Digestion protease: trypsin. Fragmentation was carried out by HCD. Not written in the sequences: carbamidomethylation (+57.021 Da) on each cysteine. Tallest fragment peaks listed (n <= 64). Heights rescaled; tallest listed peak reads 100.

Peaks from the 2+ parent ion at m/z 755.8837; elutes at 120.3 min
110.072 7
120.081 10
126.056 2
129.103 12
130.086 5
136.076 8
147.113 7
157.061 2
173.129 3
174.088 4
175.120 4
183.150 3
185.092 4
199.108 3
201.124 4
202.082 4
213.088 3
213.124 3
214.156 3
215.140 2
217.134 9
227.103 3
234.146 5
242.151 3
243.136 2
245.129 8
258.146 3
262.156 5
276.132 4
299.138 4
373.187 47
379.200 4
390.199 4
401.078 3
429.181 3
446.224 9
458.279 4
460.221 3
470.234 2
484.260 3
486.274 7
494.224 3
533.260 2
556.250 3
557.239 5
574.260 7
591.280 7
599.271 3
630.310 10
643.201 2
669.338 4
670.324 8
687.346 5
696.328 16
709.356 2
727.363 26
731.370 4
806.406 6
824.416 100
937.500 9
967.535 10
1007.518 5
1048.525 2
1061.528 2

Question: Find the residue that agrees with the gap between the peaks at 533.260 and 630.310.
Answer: A difference of 97.050 is observed; it matches proline (P), residue mass 97.053.

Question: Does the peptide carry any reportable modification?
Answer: None to report.

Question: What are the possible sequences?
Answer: NSPFQIPPPSPDSK (confidence 99%)

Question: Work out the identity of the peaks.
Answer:
147.113,y1
234.146,y2
446.224,y4
533.260,y5
630.310,y6
727.363,y7
824.416,y8
937.500,y9
202.082,b2
299.138,b3
574.260,b5
687.346,b6
129.103,y1-H2O
130.086,y1-NH3
709.356,y7-H2O
806.406,y8-H2O
429.181,b4-NH3
556.250,b5-H2O
557.239,b5-NH3
669.338,b6-H2O
670.324,b6-NH3
174.088,a2
185.092,int(SP)
213.088,int(PD)
214.156,int(QI-CO)
217.134,int(PF-CO)
242.151,int(QI)
245.129,int(PF)
373.187,int(PFQ)
379.200,int(PPPS)
460.221,int(SPFQ)
486.274,int(PFQI)
494.224,int(PPSPD)
591.280,int(PPPSPD)
120.081,imm(F)

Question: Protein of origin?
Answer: Liprin-beta-1 (PPFIBP1, Q86W92), residues 570 to 583.

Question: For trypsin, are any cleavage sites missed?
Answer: Zero missed sites.

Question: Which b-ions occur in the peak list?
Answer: b2, b3, b5 and b6.